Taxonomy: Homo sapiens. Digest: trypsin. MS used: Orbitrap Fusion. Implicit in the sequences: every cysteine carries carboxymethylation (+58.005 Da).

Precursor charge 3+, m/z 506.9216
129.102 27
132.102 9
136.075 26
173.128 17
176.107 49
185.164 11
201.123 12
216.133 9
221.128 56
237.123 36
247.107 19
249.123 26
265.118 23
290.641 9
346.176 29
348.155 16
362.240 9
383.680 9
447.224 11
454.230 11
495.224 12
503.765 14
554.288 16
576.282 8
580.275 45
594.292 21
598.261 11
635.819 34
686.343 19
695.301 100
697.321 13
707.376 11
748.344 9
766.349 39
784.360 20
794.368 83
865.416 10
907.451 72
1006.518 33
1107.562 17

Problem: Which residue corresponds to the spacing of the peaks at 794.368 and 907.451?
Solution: The difference is 113.083, which corresponds to leucine or isoleucine (L/I), residue mass 113.084.

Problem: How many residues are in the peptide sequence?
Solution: 13 residues long.

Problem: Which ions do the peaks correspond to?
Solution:
ion	m/z
y6	695.301
y7	794.368
y8	907.451
a2	221.128
y5	580.275
int. TY-CO	237.123
y11(2+)	635.819
y9	1006.518
y1-H2O	129.102
Imm-Y	136.075
b2	249.123
int. TY	265.118
b5-H2O	594.292
y12(2+)	686.343
int. TY-H2O	247.107
int. TV-CO	173.128
y10	1107.562
y10(2+)	554.288
y6(2+)	348.155
y9(2+)	503.765
int. TV	201.123
b4-H2O	495.224
b6-H2O	707.376
y8(2+)	454.230
int. SK	216.133
y5(2+)	290.641
y3	362.240

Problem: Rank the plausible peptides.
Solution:
1) FTYTVLVDGCSKK (prob. 99%)

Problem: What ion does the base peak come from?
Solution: Ion y6 is the peak at m/z 695.301: the last 6 residues (DGCSKK), charge 1+.

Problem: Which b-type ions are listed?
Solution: b2.